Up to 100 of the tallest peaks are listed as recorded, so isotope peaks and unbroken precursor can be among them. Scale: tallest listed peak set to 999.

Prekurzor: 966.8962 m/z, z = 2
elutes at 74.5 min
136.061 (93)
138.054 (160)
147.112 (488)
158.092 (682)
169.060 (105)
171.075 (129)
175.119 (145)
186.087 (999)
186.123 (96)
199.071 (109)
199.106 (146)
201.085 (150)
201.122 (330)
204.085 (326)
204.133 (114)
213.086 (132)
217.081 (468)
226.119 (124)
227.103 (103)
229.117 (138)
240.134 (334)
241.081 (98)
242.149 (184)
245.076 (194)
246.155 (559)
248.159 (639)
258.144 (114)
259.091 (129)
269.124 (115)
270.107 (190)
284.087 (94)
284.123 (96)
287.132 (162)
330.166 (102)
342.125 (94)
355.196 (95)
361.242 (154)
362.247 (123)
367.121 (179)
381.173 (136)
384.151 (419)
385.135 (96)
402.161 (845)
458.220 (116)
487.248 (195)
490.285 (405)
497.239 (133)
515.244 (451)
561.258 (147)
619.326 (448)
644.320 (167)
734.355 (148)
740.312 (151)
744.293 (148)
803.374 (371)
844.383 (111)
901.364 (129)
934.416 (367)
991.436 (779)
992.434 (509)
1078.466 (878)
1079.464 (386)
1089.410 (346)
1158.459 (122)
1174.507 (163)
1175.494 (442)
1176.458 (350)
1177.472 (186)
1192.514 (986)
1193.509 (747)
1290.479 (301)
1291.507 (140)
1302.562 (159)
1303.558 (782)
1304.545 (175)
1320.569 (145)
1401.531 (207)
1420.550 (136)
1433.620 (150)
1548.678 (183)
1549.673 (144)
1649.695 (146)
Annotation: 147.112: y1 | 158.092: a2 | 169.060: b2-NH3 | 186.087: b2 | 199.071: int. TD-H2O | 201.122: int. DL-CO | 217.081: int. TD | 229.117: int. DL | 241.081: int. EE-H2O | 242.149: int. LQ | 245.076: int. DE | 248.159: y2 | 259.091: int. EE | 269.124: b3-H2O | 270.107: b3-NH3 | 287.132: b3 | 330.166: int. TDL | 361.242: y3 | 384.151: b4-H2O | 385.135: b4-NH3 | 402.161: b4 | 458.220: int. TDLQ | 487.248: a5 | 490.285: y4 | 497.239: b5-H2O | 515.244: b5 | 619.326: y5 | 734.355: y6 | 740.312: b7-NH3 | 803.374: y7-H3PO4 | 844.383: b8 | 901.364: y7 | 934.416: y8-H3PO4 | 991.436: y9-H3PO4 | 992.434: y9-H3PO4 isotope | 1078.466: y10-H3PO4 | 1079.464: y10-H3PO4 isotope | 1089.410: y9 | 1176.458: y10 | 1177.472: y10 isotope | 1192.514: y11-H3PO4 | 1193.509: y11-H3PO4 isotope | 1290.479: y11 | 1320.569: y12-H3PO4 | 1401.531: y12-NH3 | 1548.678: y14-H3PO4 | 1549.673: y14-H3PO4 isotope
Peptide call: NATDLQNSGMS[+79.9663]DEELTK
Assignment confidence: almost certain, 99%
Modifications: phosphorylation on S11; Chemical formula: C73H122N21O36PS; Calculated monoisotopic mass: 1931.7820 Da; Share of listed intensity explained: 71%; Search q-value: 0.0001

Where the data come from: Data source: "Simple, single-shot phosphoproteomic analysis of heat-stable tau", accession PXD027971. Species in the dataset: Macaca mulatta and Rattus norvegicus. Recorded for this sample: material: dorsolateral prefrontal cortex; time: 7 years of age; age group: young; extract: heat-stable fraction, TiO2 phosphopeptide enrichment. Peptides were produced with trypsin as the protease. Note that the instrument was Q Exactive.